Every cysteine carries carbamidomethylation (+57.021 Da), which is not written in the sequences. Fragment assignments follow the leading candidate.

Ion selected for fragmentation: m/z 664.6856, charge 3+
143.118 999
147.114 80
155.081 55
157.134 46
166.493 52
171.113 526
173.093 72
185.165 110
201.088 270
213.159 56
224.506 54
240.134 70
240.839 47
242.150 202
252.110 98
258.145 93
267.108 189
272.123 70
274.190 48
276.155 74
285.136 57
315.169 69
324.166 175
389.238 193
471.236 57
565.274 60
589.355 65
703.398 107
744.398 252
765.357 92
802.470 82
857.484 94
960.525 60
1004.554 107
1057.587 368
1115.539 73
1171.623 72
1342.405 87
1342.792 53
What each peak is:
- 147.11: y1
- 276.16: y2
- 389.24: y3
- 589.36: y5
- 703.40: y6
- 802.47: y7
- 960.53: y9
- 1057.59: y10
- 1171.62: y11
- 171.11: b2
- 242.15: b3
- 258.15: y2-18
- 143.12: a2
- 173.09: int AE-28
- 201.09: int AE
- 252.11: int HN
- 267.11: int EH
- 272.12: int AEA
Putative peptide: GLAEALEHNPSAVNSILEK, probability 0.99
Calculated mass: 1991.0324 Da; Error: +1.3 ppm; Intensity explained: 68%; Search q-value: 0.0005; Organism: Sordaria macrospora; Residues the ladder does not order: G1-L2, E4-H8, S11-A12, S15-I16

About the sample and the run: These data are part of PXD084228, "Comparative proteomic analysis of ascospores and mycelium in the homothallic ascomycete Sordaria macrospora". The origin of the sample is Sordaria macrospora. Sample conditions: genotype: wild type; medium: SWG medium. Protease for the digest: trypsin. Instrument: Q Exactive HF; fragmentation: HCD.